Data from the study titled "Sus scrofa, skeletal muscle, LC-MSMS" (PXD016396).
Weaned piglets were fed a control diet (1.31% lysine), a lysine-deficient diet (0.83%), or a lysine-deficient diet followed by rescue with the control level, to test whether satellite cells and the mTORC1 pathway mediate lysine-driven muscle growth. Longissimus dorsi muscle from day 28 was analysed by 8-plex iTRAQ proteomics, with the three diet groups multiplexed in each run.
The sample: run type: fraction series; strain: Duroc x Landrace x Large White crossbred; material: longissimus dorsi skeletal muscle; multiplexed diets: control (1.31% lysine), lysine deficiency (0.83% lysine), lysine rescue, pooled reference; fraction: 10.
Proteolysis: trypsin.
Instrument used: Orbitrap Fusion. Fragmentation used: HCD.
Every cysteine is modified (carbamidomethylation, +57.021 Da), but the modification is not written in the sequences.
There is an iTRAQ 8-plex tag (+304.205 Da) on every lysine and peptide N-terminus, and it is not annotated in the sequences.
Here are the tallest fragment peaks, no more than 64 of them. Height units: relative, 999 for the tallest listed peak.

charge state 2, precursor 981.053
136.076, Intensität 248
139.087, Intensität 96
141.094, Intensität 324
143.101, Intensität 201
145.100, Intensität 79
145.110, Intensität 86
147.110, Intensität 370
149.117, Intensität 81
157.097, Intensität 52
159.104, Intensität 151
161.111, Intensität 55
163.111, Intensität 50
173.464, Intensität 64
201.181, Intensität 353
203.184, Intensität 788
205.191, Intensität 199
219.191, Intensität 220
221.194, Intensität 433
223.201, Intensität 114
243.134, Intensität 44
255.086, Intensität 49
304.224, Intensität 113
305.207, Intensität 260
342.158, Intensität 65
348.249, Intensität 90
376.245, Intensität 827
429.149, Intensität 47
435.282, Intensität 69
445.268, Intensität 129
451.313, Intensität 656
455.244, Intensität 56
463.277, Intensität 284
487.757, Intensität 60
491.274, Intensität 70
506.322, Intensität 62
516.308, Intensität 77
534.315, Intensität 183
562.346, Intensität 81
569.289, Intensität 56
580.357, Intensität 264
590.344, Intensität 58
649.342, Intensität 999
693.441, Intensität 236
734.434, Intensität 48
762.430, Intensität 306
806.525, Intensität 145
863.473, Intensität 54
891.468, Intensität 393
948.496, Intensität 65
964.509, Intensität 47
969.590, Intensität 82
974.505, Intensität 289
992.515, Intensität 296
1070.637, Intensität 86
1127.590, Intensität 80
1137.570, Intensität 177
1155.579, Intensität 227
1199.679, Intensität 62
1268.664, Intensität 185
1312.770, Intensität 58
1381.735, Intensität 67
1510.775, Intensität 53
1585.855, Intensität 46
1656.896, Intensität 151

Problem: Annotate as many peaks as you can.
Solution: b4 (649.342); b1 (376.245); y1 (451.313); b6 (891.468); b5 (762.430); b7 (992.515); b7-H2O (974.505); b2 (463.277); y2 (580.357); Imm-Y (136.076); y3 (693.441); b8 (1155.579); b9 (1268.664); b3 (534.315); b8-H2O (1137.570); y4 (806.525); b2-H2O (445.268); a1 (348.249); y6 (1070.637); y5 (969.590); y2-H2O (562.346); a8 (1127.590); b3-H2O (516.308); a2 (435.282); b10 (1381.735); a3 (506.322); y7 (1199.679); y8 (1312.770); a6 (863.473); b11 (1510.775); a5 (734.434); y11 (1585.855); IE internal (243.134)

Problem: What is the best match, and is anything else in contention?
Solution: ASADIETYLLEK (0.99)

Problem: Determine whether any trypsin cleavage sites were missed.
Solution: None were missed.